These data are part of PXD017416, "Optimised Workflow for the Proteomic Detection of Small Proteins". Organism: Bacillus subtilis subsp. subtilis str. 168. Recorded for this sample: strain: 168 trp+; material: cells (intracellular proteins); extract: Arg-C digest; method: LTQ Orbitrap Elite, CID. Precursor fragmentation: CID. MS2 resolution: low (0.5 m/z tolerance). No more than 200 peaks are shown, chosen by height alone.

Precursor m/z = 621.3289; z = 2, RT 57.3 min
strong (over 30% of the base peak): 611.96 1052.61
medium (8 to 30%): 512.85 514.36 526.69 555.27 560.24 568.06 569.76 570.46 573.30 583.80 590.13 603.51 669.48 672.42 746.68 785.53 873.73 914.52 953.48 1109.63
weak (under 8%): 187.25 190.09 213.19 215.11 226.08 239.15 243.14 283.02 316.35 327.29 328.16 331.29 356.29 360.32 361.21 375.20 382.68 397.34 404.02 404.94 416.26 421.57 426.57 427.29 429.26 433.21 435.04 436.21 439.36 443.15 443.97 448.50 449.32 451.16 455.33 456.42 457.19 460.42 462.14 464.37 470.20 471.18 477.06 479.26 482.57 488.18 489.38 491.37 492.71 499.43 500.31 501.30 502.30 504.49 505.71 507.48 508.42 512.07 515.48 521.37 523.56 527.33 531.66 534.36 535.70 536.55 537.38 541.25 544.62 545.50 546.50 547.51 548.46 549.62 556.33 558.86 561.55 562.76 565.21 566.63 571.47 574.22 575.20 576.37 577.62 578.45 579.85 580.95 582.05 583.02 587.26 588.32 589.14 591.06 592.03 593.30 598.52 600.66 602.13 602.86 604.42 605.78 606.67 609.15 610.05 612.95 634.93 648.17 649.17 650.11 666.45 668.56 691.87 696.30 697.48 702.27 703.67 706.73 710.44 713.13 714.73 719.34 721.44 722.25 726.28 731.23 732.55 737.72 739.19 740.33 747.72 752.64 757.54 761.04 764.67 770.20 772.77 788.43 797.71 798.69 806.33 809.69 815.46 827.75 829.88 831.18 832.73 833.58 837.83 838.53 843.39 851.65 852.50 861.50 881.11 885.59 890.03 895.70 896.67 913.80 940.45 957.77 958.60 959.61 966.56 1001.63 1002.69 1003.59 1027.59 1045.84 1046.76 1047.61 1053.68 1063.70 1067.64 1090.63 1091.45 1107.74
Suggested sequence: DVIEIVHFVGGG
Chance of being right: 0.99
Modifications: none
Elemental formula: C57H88N14O17
Monoisotopic mass: 1240.6452 Da
Share of listed intensity explained: 39%
Backbone bonds with an ion: 10 of 11
Organism: Bacillus subtilis
Observed mass: 1240.643 Da
Residues whose order the peaks leave open: D1-V2
What each peak is: {"190.09": "y3", "436.21": "y5", "573.30": "y6", "672.42": "y7", "785.53": "y8", "914.52": "y9", "1027.59": "y10", "514.36": "y10^2", "215.11": "b2", "328.16": "b3", "457.19": "b4", "570.46": "b5", "669.48": "b6", "953.48": "b8", "1052.61": "b9", "1109.63": "b10", "583.80": "b11^2", "788.43": "b7-18", "611.96": "p-18^2", "571.47": "b5+i", "574.22": "y6+i", "1053.68": "b9+i"}